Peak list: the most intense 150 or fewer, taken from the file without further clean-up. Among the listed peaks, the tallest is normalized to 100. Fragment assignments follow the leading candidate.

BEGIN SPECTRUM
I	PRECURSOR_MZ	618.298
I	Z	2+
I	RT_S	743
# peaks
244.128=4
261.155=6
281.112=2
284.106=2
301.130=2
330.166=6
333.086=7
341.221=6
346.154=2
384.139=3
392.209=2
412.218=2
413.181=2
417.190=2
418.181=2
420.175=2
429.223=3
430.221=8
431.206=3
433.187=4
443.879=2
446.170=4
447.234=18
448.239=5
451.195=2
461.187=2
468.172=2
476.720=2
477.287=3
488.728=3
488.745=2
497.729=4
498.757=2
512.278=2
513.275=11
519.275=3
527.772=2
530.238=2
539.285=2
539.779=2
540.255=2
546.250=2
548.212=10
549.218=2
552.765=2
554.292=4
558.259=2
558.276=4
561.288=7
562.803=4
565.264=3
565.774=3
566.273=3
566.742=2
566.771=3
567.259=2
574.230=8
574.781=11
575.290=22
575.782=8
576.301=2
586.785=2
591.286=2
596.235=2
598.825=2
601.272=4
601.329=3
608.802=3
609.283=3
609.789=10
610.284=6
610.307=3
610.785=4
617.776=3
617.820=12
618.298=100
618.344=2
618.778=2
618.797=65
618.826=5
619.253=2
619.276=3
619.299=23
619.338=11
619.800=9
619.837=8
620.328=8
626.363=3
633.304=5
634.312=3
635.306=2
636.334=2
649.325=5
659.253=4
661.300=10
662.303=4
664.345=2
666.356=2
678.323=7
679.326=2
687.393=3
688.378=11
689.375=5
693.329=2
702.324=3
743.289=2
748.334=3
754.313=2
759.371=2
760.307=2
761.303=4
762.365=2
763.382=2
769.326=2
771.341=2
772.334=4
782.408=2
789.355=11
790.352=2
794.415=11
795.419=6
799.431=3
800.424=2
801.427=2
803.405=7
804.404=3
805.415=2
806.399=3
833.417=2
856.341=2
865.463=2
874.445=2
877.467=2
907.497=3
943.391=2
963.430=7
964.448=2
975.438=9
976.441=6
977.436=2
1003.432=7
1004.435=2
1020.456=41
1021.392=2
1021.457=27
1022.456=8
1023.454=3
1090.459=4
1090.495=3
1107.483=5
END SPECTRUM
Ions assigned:
244.128 → y2-NH3
261.155 → y2
301.130 → internal-WN
333.086 → internal-GC[+57.0215]D
346.154 → internal-KGC[+57.0215]
429.223 → y3-H2O
433.187 → b4
446.170 → internal-GC[+57.0215]DI
447.234 → y3
448.239 → y3 iso1
548.212 → b5
549.218 → b5 iso1
558.259 → y4-NH3
565.774 → y9-H2O(2+)
566.273 → y9-NH3(2+)
566.771 → y9-NH3(2+) iso1
574.781 → y9(2+)
575.290 → y4
609.283 → parent-H2O(2+)
609.789 → parent-NH3(2+)
618.298 → parent(2+)
618.797 → parent(2+) iso1
633.304 → a6
634.312 → a6 iso1
661.300 → b6
662.303 → b6 iso1
688.378 → y5
689.375 → y5 iso1
771.341 → b7-H2O
772.334 → b7-NH3
789.355 → b7
790.352 → b7 iso1
803.405 → y6
804.404 → y6 iso1
963.430 → y7
975.438 → b8
976.441 → b8 iso1
977.436 → b8 iso2
1003.432 → y8-NH3
1004.435 → y8-NH3 iso1
1020.456 → y8
1021.457 → y8 iso1
1022.456 → y8 iso2
1023.454 → y8 iso3
Best candidate: SKGC[+57.0215]DIQWNK, 0.99
Matched intensity: 56%
Backbone bonds with an ion: 8 of 9
Order not shown by the fragments: N9-K10

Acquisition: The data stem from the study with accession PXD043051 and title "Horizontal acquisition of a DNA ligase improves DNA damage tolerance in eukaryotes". Sample origin: Adineta vaga. The peptides result from digestion with trypsin. The measurements were made on timsTOF Pro.